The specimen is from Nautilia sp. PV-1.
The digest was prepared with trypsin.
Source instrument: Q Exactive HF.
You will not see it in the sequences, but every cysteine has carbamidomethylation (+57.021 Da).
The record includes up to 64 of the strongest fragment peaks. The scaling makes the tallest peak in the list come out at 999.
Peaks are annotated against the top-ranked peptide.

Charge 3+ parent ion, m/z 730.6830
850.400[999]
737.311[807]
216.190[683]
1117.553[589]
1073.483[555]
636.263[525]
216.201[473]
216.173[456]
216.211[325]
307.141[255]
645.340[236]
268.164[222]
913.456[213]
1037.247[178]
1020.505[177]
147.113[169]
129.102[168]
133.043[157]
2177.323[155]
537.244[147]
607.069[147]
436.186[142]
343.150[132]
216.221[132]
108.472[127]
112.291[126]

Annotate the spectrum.
147.113,y1
307.141,y2
436.186,y3
636.263,y5
737.311,y6
850.400,y7
1020.505,y9
1117.553,y10
645.340,b6
913.456,b9
1073.483,b10
537.244,b10 2+
129.102,y1-H2O
268.164,int IGP
133.043,immonium C(cam)

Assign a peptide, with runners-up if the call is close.
1) KGMNTIGPNCPGIITAEECK: 99%